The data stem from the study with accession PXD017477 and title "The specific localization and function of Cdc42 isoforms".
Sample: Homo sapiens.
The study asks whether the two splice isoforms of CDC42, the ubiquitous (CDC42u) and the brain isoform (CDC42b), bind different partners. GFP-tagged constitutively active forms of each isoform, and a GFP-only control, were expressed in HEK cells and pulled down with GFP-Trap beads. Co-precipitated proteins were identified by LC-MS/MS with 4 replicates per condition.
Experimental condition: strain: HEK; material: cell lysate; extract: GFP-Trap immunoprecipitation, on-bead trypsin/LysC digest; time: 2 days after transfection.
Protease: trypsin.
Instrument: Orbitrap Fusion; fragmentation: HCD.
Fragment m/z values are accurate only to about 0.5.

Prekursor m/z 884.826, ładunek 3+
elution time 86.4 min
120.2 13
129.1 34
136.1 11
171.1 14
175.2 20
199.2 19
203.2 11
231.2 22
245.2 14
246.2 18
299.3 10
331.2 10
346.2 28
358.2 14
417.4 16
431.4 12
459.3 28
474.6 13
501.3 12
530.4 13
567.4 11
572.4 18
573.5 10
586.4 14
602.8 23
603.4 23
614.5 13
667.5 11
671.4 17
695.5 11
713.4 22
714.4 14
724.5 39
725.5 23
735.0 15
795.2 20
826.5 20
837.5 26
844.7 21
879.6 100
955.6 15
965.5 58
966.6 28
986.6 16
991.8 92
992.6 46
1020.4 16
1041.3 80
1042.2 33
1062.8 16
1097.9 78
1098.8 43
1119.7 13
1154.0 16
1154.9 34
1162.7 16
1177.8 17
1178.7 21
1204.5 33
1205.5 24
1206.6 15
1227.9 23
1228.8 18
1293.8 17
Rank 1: KGISDLVLKEYLDNVQLGHILER
Posterior probability: 99%
Next best: -
Modified residues: none
Elemental formula: C119H198N32O36
Matched intensity: 29%
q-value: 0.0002
Measured neutral mass: 2651.456 Da
Peak assignments:
120.2 13 unknown
129.1 34 unknown
136.1 11 immonium Y
171.1 14 unknown
175.2 20 y1
199.2 19 unknown
203.2 11 unknown
231.2 22 unknown
245.2 14 unknown
246.2 18 unknown
299.3 10 b3
331.2 10 unknown
346.2 28 unknown
358.2 14 unknown
417.4 16 y3
431.4 12 unknown
459.3 28 unknown
474.6 13 unknown
501.3 12 b5
530.4 13 y4
567.4 11 unknown
572.4 18 unknown
573.5 10 unknown
586.4 14 unknown
602.8 23 unknown
603.4 23 unknown
614.5 13 b6
667.5 11 y5
671.4 17 b12-H2O²⁺
695.5 11 unknown
713.4 22 b7
714.4 14 unknown
724.5 39 y6
725.5 23 y6 isotope
735.0 15 unknown
795.2 20 b14²⁺
826.5 20 b8
837.5 26 y7
844.7 21 b15²⁺
879.6 100 unknown
955.6 15 unknown
965.5 58 y8
966.6 28 y8 isotope
986.6 16 unknown
991.8 92 unknown
992.6 46 unknown
1020.4 16 y17²⁺
1041.3 80 unknown
1042.2 33 unknown
1062.8 16 unknown
1097.9 78 unknown
1098.8 43 unknown
1119.7 13 unknown
1154.0 16 unknown
1154.9 34 unknown
1162.7 16 unknown
1177.8 17 y20²⁺
1178.7 21 y10
1204.5 33 unknown
1205.5 24 unknown
1206.6 15 unknown
1227.9 23 unknown
1228.8 18 unknown
1293.8 17 y11